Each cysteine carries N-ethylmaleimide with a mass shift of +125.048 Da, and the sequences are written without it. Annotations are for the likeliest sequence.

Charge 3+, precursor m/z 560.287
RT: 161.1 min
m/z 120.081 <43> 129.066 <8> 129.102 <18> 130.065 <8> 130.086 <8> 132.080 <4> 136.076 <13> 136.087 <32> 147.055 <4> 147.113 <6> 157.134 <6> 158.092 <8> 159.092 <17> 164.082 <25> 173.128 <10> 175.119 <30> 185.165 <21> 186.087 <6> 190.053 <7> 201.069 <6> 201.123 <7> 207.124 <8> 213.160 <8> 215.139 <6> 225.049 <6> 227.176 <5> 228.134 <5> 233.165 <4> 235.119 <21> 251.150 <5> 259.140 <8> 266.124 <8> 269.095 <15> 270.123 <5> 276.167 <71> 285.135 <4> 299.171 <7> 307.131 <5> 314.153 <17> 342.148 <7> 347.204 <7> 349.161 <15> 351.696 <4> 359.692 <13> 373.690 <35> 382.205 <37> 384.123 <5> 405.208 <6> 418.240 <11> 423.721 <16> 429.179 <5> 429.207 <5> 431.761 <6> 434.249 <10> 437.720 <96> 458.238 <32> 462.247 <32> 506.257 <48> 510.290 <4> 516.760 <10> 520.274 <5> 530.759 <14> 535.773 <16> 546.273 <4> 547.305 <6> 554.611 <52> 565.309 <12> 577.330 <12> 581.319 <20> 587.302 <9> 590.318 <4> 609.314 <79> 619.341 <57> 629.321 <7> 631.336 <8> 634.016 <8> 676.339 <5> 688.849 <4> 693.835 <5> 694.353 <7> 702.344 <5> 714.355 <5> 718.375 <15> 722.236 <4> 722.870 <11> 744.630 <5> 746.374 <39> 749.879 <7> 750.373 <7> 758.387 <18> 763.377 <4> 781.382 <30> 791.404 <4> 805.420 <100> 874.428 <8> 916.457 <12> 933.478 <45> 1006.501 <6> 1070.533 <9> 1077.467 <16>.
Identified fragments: 175.119 [y1 +R], 276.167 [y2 +T], 405.208 [y3 +E], 506.257 [y4 +T], 619.341 [y5 +L], 805.420 [y6 +W], 933.478 [y7 +Q], 1070.533 [y8 +H], 535.773 [y8(2+)], 722.870 [y11(2+) +NLF], 758.387 [y12(2+) +A], 164.082 [b1 +(+26)-H], 235.119 [b2 +A], 349.161 [b3 +N], 462.247 [b4 +L], 609.314 [b5 +F], 746.374 [b6 +H], 373.690 [b6(2+)], 874.428 [b7 +Q], 437.720 [b7(2+)], 530.759 [b8(2+) +W], 587.302 [b9(2+) +L], 702.344 [b11(2+) +TE], 158.092 [y1-NH3], 259.140 [y2-NH3], 916.457 [y7-NH3], 458.238 [y7-H2O(2+)], 714.355 [y11-NH3(2+)], 749.879 [y12-NH3(2+)], 429.207 [b7-NH3(2+)], 693.835 [b11-NH3(2+)], 136.087 [a1], 207.124 [a2], 434.249 [a4], 581.319 [a5], 718.375 [a6], 554.611 [prec-NH3(3+)], 186.087 [internal AN], 215.139 [internal LT], 228.134 [internal NL], 266.124 [internal HQ], 285.135 [internal FH], 299.171 [internal ANL], 120.081 [imm. F], 159.092 [imm. W]
Proposed peptide: (+26)-HANLFHQWLTETR - leaning, 80%
Measured neutral mass: 1677.839 Da

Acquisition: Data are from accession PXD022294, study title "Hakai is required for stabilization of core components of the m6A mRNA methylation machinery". Source organism: Drosophila melanogaster. Sample conditions: strain: S2R+; material: cells; genotype: control knockdown (lacZ dsRNA). Proteins were digested with trypsin. MS2 spectra: HCD, acquired on Q Exactive Plus.